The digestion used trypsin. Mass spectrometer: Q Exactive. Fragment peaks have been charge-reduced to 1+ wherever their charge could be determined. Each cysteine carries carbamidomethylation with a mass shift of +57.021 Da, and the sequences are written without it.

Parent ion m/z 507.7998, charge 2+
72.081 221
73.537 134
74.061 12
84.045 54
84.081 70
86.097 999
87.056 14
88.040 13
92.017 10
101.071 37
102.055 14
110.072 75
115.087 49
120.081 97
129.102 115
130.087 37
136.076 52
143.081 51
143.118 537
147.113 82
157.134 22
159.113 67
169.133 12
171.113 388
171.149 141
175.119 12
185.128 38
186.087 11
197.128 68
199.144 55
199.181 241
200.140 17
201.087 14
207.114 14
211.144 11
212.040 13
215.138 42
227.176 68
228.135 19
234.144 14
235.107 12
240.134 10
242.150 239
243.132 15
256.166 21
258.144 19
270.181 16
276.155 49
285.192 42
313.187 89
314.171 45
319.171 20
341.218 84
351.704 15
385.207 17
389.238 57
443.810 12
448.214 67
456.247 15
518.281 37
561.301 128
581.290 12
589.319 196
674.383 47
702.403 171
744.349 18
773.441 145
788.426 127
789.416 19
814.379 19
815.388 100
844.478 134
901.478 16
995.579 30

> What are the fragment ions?
mz,ion
84.045,imm. E-H2O
86.097,imm. L/I
87.056,imm. N
102.055,imm. E
175.119,y1
199.181,a2
227.176,b2
319.171,y3
341.218,b3
448.214,y4
561.301,y5
674.383,y6
788.426,y7

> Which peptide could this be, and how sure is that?
ILNLIESGR [0.90]
Further peaks fit a co-eluting peptide: GLAAIAEIEK (2+), giving y1 147.113, b2 171.113, b3 242.150, y2 276.155, b4 313.187, y3 389.238, y4 518.281, y5 589.319, y6 702.403, y7 773.441, y8 844.478